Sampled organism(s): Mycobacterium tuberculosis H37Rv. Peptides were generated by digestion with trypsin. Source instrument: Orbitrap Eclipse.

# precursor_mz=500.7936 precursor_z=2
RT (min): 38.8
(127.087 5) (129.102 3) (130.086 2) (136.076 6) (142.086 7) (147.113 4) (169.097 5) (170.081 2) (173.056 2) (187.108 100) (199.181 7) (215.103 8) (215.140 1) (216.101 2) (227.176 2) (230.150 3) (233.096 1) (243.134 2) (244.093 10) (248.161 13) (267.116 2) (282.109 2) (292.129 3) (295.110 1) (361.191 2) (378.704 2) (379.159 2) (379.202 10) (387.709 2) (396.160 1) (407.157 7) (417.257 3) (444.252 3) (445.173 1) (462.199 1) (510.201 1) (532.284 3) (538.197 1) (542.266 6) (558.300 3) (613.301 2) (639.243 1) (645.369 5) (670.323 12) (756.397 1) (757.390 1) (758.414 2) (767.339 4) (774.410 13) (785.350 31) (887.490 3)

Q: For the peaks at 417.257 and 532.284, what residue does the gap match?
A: The peaks are 115.027 apart, matching aspartate (D) with residue mass 115.027.

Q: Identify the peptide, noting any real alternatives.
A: IIELDKNR - very high

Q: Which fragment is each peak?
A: 199.181 -> a2, 227.176 -> b2, 378.704 -> y6-H2O++, 387.709 -> y6++, 417.257 -> y3, 444.252 -> y7++, 532.284 -> y4, 645.369 -> y5, 756.397 -> y6-H2O, 757.390 -> y6-NH3, 774.410 -> y6, 887.490 -> y7
Probable co-eluting peptide: DVDGAYMTK (2+), giving 147.113 -> y1, 215.103 -> b2, 248.161 -> y2, 379.202 -> y3, 542.266 -> y4, 613.301 -> y5, 670.323 -> y6, 785.350 -> y7